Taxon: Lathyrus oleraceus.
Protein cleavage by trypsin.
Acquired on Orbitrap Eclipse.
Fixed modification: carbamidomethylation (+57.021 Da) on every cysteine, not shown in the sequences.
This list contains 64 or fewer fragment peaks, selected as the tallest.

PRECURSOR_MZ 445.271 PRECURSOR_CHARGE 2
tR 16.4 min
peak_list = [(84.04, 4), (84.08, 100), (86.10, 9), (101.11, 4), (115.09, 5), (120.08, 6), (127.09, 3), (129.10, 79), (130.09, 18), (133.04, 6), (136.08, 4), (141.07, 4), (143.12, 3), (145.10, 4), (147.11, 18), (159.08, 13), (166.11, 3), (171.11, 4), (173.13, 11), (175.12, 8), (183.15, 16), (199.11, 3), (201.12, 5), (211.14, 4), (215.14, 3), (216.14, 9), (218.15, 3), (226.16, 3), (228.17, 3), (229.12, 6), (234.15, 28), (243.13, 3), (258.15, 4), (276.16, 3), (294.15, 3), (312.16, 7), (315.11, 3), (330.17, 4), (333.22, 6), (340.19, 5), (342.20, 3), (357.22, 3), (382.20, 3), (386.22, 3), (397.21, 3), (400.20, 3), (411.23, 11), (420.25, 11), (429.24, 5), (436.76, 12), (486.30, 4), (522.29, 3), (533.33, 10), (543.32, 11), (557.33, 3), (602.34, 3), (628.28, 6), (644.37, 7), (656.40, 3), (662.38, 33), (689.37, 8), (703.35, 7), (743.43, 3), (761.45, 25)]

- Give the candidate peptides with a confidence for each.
  KVELSVSK
How sure: 99%

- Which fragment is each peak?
  y1 147.11 | y2 234.15 | y3 333.22 | y4 420.25 | y5 533.33 | y6 662.38 | y7 761.45 | b2 228.17 | b3 357.22 | b5 557.33 | b6 656.40 | b7 743.43 | y1-H2O 129.10 | y1-NH3 130.09 | y2-H2O 216.14 | y6-H2O 644.37 | b2-NH3 211.14 | b3-NH3 340.19 | a1 101.11 | parent-NH3^2 436.76 | int. ELS-H2O 312.16 | int. ELS 330.17 | int. VEL 342.20 | int. VELS 429.24 | Imm-E-H2O 84.04 | Imm-K-NH3 84.08 | Imm-L/I 86.10

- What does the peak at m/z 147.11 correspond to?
  At m/z 147.11 the ion is y1, which denotes the last residue (K), charge 1+.

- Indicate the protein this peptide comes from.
  Uncharacterized protein (KIW84_074231, A0A9D4VT82, Pisum sativum), residues 152 to 159.